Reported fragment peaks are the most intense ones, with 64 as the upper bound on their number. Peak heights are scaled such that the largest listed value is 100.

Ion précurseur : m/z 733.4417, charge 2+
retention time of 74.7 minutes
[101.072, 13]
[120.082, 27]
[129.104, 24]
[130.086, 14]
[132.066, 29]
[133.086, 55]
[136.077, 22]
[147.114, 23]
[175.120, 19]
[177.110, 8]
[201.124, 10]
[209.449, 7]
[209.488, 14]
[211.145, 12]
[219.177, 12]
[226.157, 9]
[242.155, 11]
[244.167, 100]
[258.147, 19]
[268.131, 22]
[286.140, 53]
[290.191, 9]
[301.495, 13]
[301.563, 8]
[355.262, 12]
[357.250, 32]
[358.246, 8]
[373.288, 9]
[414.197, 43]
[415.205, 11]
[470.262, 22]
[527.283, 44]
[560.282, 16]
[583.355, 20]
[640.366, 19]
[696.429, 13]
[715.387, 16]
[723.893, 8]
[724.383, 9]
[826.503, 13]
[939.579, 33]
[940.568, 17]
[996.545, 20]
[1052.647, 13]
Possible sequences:
* [Formyl]-GSLQILDQLLLPK (90%)
Modifications: formylation on the N-terminus
Elemental formula: C67H116N16O20
Monoisotopic mass: 1464.8552 Da
Precursor mass error: +9.3 ppm
Share of listed intensity explained: 57%
Cleavages seen: 8 of 12
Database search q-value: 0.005
Precursor neutral mass: 1464.869 Da
Explained peaks:
  244.167 y2
  286.140 b3
  527.283 b5
  414.197 b4
  939.579 y8
  357.250 y3
  129.104 y1-H2O
  147.114 y1
  470.262 int. QILD
  268.131 b3-H2O
  996.545 b9
  258.147 a3
  640.366 b6
  130.086 y1-NH3
  101.072 imm Q
  826.503 y7
  211.145 int. LP
  201.124 int. SL
  226.157 y2-H2O

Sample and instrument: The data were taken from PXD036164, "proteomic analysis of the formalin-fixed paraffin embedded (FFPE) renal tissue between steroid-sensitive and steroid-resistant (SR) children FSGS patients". The material is from Homo sapiens. Conditions of this sample: material: kidney biopsy, formalin-fixed paraffin-embedded; clinical group: focal segmental glomerulosclerosis (children). Digest: trypsin. Setup: Q Exactive HF, HCD.